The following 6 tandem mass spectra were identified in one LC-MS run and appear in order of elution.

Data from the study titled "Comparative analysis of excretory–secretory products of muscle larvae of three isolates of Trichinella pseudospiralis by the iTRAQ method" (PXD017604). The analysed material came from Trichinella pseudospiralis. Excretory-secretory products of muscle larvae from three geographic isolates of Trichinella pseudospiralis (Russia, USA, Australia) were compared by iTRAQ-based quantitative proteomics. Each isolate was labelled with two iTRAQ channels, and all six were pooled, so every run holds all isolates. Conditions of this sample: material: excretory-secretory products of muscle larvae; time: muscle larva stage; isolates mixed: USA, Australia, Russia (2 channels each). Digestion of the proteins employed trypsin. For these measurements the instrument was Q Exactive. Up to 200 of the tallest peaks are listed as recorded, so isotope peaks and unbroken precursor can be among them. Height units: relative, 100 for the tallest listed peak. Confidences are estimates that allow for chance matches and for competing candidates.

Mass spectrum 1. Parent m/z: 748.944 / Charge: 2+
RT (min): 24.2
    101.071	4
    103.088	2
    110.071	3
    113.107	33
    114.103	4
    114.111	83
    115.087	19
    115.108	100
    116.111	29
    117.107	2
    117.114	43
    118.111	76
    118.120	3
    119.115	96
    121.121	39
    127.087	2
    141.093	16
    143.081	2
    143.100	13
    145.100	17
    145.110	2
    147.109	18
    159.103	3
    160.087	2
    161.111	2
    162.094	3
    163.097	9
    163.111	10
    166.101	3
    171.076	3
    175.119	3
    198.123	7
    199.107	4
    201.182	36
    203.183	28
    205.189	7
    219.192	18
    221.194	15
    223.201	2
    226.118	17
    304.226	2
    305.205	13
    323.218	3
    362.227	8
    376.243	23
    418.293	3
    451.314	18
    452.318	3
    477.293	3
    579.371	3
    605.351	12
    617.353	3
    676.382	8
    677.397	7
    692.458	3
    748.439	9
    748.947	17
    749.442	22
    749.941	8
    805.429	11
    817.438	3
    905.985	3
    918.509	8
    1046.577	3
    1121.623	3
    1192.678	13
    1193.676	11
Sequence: (+304.21)-ATQAELQK(+304.21) - probable, 95%
Mods: an iTRAQ 8-plex tag on the N-terminus and an iTRAQ 8-plex tag on K8; Intensity explained: 65%; Protein match: Paramyosin (unc-15, A0A0V1FHT0); Order taken from the database: none
Peak identities: 101.071 [imm(Q)], 113.107 [reporter ion], 114.103 [reporter ion], 114.111 [reporter ion], 115.108 [reporter ion], 116.111 [reporter ion], 117.107 [reporter ion], 117.114 [reporter ion], 118.111 [reporter ion], 118.120 [reporter ion], 119.115 [reporter ion], 121.121 [reporter ion], 376.243 [b1], 451.314 [y1], 452.318 [y1 iso1], 477.293 [b2], 579.371 [y2], 605.351 [b3], 676.382 [b4], 692.458 [y3], 748.947 [parent^2+], 749.442 [parent^2+ iso1], 749.941 [parent^2+ iso2], 805.429 [b5], 918.509 [b6], 1046.577 [b7]

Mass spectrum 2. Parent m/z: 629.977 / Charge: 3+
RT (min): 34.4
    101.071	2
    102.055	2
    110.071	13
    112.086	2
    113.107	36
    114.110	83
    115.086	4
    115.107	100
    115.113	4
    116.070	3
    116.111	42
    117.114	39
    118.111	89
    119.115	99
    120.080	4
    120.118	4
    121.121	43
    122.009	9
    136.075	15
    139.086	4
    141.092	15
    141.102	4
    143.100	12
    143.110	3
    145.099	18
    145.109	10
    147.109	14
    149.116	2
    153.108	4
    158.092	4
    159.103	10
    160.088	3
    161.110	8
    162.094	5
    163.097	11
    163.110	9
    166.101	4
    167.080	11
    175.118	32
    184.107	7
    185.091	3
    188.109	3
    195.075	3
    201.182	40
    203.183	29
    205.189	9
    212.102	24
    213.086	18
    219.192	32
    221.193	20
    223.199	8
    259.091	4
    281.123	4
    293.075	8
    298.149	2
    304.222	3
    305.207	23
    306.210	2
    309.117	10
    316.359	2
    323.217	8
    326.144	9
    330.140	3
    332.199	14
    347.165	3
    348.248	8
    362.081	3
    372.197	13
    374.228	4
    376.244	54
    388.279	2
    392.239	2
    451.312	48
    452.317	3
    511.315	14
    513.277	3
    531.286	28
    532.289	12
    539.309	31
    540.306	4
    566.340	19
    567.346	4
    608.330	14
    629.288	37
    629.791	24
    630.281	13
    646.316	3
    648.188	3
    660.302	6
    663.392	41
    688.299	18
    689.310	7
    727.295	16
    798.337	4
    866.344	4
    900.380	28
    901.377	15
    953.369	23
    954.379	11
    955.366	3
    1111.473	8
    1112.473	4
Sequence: (+304.21)-AYC(+45.99)PDPNNPDK(+304.21) - probable, 95%
Mods: an iTRAQ 8-plex tag on the N-terminus, methylthio (MMTS) blocking on C3 and an iTRAQ 8-plex tag on K11; Intensity explained: 57%; Protein match: Protein-L-isoaspartate(D-aspartate) O-methyltransferase (Pcmt1, A0A0V1FCW9); Order taken from the database: P4-D5, P6-N7
Peak identities: 113.107 [reporter ion], 114.110 [reporter ion], 115.107 [reporter ion], 115.113 [reporter ion], 116.111 [reporter ion], 117.114 [reporter ion], 118.111 [reporter ion], 119.115 [reporter ion], 120.118 [reporter ion], 121.121 [reporter ion], 136.075 [imm(Y)], 305.207 [whole tag], 306.210 [whole tag iso1], 326.144 [internal PNN], 332.199 [y3^2+], 348.248 [a1], 362.081 [internal C(+45.99)PD], 376.244 [b1], 451.312 [y1], 452.317 [y1 iso1], 511.315 [a2], 539.309 [b2], 566.340 [y2], 567.346 [y2 iso1], 660.302 [a3], 663.392 [y3], 688.299 [b3], 900.380 [b5], 901.377 [b5 iso1], 1111.473 [b7], 1112.473 [b7 iso1]

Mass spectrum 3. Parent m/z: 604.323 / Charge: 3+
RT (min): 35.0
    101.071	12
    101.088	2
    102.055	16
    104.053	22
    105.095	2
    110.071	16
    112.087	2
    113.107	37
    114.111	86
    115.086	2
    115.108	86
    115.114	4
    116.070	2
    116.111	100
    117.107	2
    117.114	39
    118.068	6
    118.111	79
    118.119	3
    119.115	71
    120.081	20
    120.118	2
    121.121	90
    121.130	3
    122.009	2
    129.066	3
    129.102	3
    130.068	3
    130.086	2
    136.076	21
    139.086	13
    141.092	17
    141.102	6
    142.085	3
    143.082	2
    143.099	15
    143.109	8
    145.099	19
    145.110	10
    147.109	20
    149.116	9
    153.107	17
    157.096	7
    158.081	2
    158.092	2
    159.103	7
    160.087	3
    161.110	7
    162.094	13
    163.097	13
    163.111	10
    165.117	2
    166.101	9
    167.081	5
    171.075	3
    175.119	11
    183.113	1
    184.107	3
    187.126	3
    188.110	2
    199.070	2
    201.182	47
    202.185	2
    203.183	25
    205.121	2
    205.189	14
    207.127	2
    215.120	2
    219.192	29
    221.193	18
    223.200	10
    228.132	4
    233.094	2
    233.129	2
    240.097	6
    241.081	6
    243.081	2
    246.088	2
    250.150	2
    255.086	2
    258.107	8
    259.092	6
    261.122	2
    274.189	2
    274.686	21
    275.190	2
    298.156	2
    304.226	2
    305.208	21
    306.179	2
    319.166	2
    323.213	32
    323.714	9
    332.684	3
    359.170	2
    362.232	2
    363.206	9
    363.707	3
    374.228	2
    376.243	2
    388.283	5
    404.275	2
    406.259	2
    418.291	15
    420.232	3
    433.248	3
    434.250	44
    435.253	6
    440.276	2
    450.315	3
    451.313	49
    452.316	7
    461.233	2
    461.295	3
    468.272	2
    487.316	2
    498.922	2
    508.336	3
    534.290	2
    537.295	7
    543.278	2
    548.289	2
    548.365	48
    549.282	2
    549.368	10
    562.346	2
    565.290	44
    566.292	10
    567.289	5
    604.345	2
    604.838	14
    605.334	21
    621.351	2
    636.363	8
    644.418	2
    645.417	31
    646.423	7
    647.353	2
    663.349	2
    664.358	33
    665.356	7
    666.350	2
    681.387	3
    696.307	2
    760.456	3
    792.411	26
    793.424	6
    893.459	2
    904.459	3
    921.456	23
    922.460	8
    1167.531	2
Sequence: (+304.21)-EMVQEMNPPK(+304.21) - probable, 95%
Mods: an iTRAQ 8-plex tag on the N-terminus and an iTRAQ 8-plex tag on K10; Intensity explained: 62%; Protein match: Myosin-3 (unc-54, A0A0V1ENN8); Order taken from the database: M6-N7
Peak identities: 101.071 [imm(Q)], 102.055 [imm(E)], 104.053 [imm(M)], 113.107 [reporter ion], 114.111 [reporter ion], 115.108 [reporter ion], 115.114 [reporter ion], 116.111 [reporter ion], 117.107 [reporter ion], 117.114 [reporter ion], 118.111 [reporter ion], 118.119 [reporter ion], 119.115 [reporter ion], 120.118 [reporter ion], 121.121 [reporter ion], 274.686 [y2^2+], 275.190 [y2^2+ iso1], 305.208 [whole tag], 323.213 [y3^2+], 323.714 [y3^2+ iso1], 359.170 [internal MVQ], 406.259 [a1], 434.250 [b1], 435.253 [b1 iso1], 451.313 [y1], 452.316 [y1 iso1], 537.295 [a2], 548.365 [y2], 549.368 [y2 iso1], 565.290 [b2], 566.292 [b2 iso1], 636.363 [a3], 645.417 [y3], 646.423 [y3 iso1], 664.358 [b3], 665.356 [b3 iso1], 792.411 [b4], 893.459 [a5], 921.456 [b5], 922.460 [b5 iso1]

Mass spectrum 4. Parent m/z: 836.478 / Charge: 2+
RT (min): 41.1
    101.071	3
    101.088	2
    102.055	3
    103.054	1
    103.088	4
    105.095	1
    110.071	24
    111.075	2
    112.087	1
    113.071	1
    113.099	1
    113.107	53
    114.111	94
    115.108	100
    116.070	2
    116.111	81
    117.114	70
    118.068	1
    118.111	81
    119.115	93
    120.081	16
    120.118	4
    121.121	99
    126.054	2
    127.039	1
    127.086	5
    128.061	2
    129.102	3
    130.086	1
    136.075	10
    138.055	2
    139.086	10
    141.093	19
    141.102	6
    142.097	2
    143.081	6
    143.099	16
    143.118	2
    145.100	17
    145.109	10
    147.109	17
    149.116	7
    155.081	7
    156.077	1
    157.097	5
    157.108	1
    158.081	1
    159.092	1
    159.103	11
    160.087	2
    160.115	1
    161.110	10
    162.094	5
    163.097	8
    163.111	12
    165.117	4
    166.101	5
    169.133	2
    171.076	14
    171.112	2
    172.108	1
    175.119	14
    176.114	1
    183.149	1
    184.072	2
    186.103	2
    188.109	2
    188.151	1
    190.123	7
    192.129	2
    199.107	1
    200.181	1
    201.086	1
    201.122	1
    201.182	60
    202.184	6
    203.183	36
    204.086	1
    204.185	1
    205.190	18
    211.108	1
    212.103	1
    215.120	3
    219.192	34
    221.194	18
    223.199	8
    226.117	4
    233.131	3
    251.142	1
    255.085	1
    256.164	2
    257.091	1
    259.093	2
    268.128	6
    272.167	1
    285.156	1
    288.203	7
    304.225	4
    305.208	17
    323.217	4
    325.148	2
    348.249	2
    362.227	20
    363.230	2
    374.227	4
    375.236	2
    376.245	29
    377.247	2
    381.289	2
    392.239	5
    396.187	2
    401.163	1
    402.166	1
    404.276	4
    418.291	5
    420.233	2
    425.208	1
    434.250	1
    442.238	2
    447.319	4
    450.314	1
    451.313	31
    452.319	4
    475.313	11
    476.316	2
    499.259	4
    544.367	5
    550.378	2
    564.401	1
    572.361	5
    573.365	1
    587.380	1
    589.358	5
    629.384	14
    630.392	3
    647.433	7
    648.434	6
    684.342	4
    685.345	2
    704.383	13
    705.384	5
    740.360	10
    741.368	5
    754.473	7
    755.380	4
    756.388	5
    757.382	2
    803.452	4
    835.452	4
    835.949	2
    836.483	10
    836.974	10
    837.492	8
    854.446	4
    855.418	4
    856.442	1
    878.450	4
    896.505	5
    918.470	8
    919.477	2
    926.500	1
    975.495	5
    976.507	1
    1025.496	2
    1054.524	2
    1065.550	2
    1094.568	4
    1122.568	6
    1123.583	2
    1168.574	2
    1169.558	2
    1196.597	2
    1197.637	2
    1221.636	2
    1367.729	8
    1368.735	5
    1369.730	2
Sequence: (+304.21)-AVNDVDGFVK(+304.21) - confident, 98%
Mods: an iTRAQ 8-plex tag on the N-terminus and an iTRAQ 8-plex tag on K10; Intensity explained: 51%; Order taken from the database: none
Peak identities: 113.107 [reporter ion], 114.111 [reporter ion], 115.108 [reporter ion], 116.111 [reporter ion], 117.114 [reporter ion], 118.111 [reporter ion], 119.115 [reporter ion], 120.118 [reporter ion], 121.121 [reporter ion], 348.249 [a1], 376.245 [b1], 377.247 [b1 iso1], 447.319 [a2], 451.313 [y1], 452.319 [y1 iso1], 475.313 [b2], 476.316 [b2 iso1], 550.378 [y2], 589.358 [b3], 704.383 [b4], 705.384 [b4 iso1], 754.473 [y4], 803.452 [b5], 918.470 [b6], 919.477 [b6 iso1], 975.495 [b7], 1094.568 [a8], 1122.568 [b8], 1197.637 [y8], 1221.636 [b9]

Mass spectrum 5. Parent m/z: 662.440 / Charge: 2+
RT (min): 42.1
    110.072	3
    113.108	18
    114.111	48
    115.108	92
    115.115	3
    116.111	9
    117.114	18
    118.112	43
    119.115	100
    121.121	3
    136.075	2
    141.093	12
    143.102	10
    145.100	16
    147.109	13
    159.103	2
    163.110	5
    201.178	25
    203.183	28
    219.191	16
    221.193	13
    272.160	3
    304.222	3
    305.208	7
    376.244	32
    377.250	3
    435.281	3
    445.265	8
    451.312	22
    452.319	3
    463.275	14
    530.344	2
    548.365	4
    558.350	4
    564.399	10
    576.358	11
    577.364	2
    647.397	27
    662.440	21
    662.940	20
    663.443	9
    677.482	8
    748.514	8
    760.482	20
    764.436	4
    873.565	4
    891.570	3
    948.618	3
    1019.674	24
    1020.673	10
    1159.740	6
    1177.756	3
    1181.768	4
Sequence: (+304.21)-ASIALLK(+304.21) - probable, 95%
Mods: an iTRAQ 8-plex tag on the N-terminus and an iTRAQ 8-plex tag on K7; Intensity explained: 74%; Order taken from the database: none
Peak identities: 113.108 [reporter ion], 114.111 [reporter ion], 115.108 [reporter ion], 115.115 [reporter ion], 116.111 [reporter ion], 117.114 [reporter ion], 118.112 [reporter ion], 119.115 [reporter ion], 121.121 [reporter ion], 272.160 [internal SIA], 305.208 [whole tag], 376.244 [b1], 377.250 [b1 iso1], 435.281 [a2], 445.265 [b2-18], 451.312 [y1], 452.319 [y1 iso1], 463.275 [b2], 548.365 [a3], 558.350 [b3-18], 564.399 [y2], 576.358 [b3], 577.364 [b3 iso1], 647.397 [b4], 662.440 [parent^2+], 662.940 [parent^2+ iso1], 663.443 [parent^2+ iso2], 677.482 [y3], 748.514 [y4], 760.482 [b5], 873.565 [b6], 948.618 [y6]

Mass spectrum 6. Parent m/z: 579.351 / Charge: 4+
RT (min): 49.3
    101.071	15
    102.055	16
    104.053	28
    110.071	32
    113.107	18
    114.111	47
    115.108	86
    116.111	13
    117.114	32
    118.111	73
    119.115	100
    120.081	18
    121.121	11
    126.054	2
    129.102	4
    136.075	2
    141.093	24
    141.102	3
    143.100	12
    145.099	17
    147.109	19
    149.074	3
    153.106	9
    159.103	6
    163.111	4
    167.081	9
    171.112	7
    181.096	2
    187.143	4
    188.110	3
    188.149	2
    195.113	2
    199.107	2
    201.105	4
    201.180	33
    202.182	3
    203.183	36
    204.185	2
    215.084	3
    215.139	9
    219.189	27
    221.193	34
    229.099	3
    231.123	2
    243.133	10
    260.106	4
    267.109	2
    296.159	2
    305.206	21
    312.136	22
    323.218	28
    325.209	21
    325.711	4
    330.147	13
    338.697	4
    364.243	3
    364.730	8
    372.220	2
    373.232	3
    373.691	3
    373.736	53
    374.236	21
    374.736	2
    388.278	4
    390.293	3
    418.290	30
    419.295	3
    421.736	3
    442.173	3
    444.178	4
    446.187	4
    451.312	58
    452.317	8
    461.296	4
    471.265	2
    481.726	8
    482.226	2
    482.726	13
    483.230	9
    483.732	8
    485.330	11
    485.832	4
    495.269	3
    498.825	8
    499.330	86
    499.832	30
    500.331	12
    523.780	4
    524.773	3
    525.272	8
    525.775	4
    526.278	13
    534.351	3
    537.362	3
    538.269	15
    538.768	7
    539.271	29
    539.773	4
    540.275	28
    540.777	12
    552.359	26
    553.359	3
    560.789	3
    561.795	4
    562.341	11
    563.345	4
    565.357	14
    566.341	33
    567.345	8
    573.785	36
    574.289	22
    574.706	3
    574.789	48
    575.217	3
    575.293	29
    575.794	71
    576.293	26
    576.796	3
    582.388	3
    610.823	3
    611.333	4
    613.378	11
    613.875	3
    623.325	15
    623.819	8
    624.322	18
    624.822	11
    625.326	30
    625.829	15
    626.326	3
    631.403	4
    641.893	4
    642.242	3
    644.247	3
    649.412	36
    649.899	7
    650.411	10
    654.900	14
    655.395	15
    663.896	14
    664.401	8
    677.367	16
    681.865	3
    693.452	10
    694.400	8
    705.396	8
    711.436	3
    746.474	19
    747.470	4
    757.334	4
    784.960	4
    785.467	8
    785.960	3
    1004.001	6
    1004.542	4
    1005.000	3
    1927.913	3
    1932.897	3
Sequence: (+304.21)-LFK(+304.21)PMTIEPPTK(+304.21) - confident, 99%
Mods: an iTRAQ 8-plex tag on the N-terminus, an iTRAQ 8-plex tag on K3 and an iTRAQ 8-plex tag on K12; Intensity explained: 43%; Order taken from the database: P4-M5, I7-E8
Peak identities: 102.055 [imm(E)], 104.053 [imm(M)], 113.107 [reporter ion], 114.111 [reporter ion], 115.108 [reporter ion], 116.111 [reporter ion], 117.114 [reporter ion], 118.111 [reporter ion], 119.115 [reporter ion], 121.121 [reporter ion], 296.159 [internal PPT], 325.209 [y3^2+], 325.711 [y3^2+ iso1], 364.730 [y4-18^2+], 373.736 [y4^2+], 374.236 [y4^2+ iso1], 374.736 [y4^2+ iso2], 390.293 [a1], 418.290 [b1], 419.295 [b1 iso1], 451.312 [y1], 452.317 [y1 iso1], 499.330 [b3^2+], 499.832 [b3^2+ iso1], 500.331 [b3^2+ iso2], 534.351 [y2-18], 537.362 [a2], 552.359 [y2], 553.359 [y2 iso1], 565.357 [b2], 613.378 [b5^2+], 613.875 [b5^2+ iso1], 631.403 [y3-18], 649.412 [y3], 650.411 [y3 iso1], 654.900 [b6-18^2+], 663.896 [b6^2+], 664.401 [b6^2+ iso1], 711.436 [b7-18^2+], 784.960 [b8^2+]